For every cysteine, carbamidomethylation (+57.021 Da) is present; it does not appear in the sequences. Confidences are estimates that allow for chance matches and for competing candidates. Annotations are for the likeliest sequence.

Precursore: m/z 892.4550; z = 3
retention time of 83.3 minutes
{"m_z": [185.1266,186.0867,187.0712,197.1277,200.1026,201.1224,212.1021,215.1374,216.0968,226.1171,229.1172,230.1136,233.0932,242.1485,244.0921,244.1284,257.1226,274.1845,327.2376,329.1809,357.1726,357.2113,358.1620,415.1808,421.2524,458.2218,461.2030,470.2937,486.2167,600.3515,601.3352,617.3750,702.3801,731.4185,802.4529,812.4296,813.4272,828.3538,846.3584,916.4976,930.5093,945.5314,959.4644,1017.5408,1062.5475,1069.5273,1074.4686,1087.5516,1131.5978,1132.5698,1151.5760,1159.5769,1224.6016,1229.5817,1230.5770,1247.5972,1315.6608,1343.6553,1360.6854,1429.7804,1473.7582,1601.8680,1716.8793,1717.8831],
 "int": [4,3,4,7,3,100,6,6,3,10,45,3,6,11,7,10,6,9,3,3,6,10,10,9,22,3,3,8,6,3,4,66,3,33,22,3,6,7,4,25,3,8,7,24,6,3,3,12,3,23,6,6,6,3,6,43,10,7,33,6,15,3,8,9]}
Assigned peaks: 201.1224 = a2 | 617.3750 = y5 | 229.1172 = b2 | 1247.5972 = y11 | 1360.6854 = y12 | 731.4185 = y6 | 916.4976 = y8 | 1017.5408 = y9 | 1132.5698 = y10 | 802.4529 = y7 | 421.2524 = y3 | 1473.7582 = y13 | 244.1284 = int(DK) | 1315.6608 = b12 | 358.1620 = b3 | 357.2113 = int(IDK) | 415.1808 = b4 | 1717.8831 = y15 isotope | 274.1845 = y2 | 470.2937 = int(IDKI) | 1716.8793 = y15 | 1343.6553 = y12-NH3 | 959.4644 = b9 | 197.1277 = int(PV) | 828.3538 = b8-H2O | 486.2167 = b5 | 1230.5770 = y11-NH3 | 233.0932 = int(TM) | 212.1021 = int(NP) | 1159.5769 = y21 2+ | 257.1226 = int(GAQ) | 846.3584 = b8 | 187.0712 = int(EG) | 1601.8680 = y14 | 458.2218 = a5 | 230.1136 = int(QT) | 1229.5817 = y11-H2O | 216.0968 = int(TN) | 186.0867 = int(NA) | 461.2030 = int(TMID) | 1074.4686 = b10 | 600.3515 = y5-NH3 | 200.1026 = int(AQ)
Peptide: DLEGAQTMIDKIIDDTNANPVFVR (high)
Theoretical neutral mass: 2674.3272 Da | Error: +6.0 ppm | Share of listed intensity explained: 84% | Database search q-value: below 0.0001 | Source protein: Plant heme peroxidase family profile domain-containing protein (PTTT1_LOCUS40768, A0A8J9TAI0) | Location: 40-63 | Taxon: Phaeodactylum tricornutum

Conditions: Material from Phaeodactylum tricornutum was analysed. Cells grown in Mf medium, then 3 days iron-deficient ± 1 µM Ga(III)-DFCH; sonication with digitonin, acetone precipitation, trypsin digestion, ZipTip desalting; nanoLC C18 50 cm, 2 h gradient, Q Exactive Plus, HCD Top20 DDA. The sample: material: cells. enzyme=trypsin. Instrument for these spectra: Q Exactive Plus.